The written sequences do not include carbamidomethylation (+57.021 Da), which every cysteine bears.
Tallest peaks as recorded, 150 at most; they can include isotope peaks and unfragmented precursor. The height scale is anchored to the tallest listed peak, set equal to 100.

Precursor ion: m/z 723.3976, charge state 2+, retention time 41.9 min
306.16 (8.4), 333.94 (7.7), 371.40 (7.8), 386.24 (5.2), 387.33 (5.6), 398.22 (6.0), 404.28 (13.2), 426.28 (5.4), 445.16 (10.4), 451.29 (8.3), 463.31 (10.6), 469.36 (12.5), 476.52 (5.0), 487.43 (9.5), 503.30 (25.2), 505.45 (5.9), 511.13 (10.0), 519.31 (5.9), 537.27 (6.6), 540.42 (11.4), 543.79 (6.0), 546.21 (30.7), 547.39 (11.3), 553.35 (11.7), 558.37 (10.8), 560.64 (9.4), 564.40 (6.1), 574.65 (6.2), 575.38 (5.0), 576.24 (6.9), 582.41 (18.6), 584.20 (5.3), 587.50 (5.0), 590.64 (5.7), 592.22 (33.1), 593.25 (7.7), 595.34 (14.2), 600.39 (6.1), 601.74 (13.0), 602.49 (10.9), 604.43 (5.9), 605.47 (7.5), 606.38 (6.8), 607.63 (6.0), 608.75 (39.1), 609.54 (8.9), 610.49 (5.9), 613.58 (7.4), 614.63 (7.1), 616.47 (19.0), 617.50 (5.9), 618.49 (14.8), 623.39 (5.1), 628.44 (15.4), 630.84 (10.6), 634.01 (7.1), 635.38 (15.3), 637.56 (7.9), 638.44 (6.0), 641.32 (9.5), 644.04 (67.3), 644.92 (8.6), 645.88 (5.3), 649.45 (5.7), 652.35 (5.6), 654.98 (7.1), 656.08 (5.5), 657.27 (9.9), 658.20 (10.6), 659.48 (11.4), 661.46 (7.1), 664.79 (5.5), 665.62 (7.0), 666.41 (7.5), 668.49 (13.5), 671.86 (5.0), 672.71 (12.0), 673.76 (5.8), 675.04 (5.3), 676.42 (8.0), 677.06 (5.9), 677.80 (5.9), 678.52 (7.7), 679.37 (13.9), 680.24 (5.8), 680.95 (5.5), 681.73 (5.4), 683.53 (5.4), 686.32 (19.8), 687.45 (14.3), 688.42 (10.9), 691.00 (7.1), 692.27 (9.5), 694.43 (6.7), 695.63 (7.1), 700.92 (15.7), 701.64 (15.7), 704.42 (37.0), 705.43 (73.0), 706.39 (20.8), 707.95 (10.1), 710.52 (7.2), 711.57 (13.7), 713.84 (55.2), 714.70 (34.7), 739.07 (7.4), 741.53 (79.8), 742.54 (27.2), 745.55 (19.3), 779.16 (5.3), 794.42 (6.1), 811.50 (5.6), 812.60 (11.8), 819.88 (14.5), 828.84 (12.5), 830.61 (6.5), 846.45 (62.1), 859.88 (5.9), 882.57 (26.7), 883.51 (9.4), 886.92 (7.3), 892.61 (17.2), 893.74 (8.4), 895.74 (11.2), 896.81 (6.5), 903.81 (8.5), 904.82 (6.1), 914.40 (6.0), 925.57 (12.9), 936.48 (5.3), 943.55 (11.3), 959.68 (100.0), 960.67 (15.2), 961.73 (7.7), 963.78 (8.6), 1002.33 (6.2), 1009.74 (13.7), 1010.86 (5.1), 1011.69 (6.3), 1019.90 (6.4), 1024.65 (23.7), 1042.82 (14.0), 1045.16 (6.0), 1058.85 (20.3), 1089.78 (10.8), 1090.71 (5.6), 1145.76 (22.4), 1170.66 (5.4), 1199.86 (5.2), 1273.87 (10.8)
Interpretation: TAGASVLTQ(deam)LVQEK
Conf.: 99%
Molecular formula: C62H108N16O23
Calculated mass: 1444.7773 Da
Precursor mass error: +2.3 ppm
Intensity explained: 26%
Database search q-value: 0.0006
Species: Bacillus subtilis
Stretches of unproven order: T1-A2, E13-K14
Fragment ions: y3-NH3 387.33 | y3 404.28 | b6-H2O 469.36 | b6 487.43 | y4 503.30 | b7-H2O 582.41 | b7 600.39 | y11++ 608.75 | y5 616.47 | y5 iso1 617.50 | b8-H2O 683.53 | b8 701.64 | y6 745.55 | b9-H2O 812.60 | b9 830.61 | y7 846.45 | b10-H2O 925.57 | b10 943.55 | y8 959.68 | y8 iso1 960.67 | b11-H2O 1024.65 | b11 1042.82 | y9 1058.85 | y10 1145.76 | b12 1170.66 | y12 1273.87

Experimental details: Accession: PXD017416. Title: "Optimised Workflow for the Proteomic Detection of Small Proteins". Source species: Bacillus subtilis subsp. subtilis str. 168. Conditions of this sample: strain: 168 trp+; material: cells (intracellular proteins); extract: Lys-C digest; method: LTQ Orbitrap Elite, CID. Note that fragmentation was by CID. Low-resolution MS/MS; allow 0.5 m/z on fragment masses.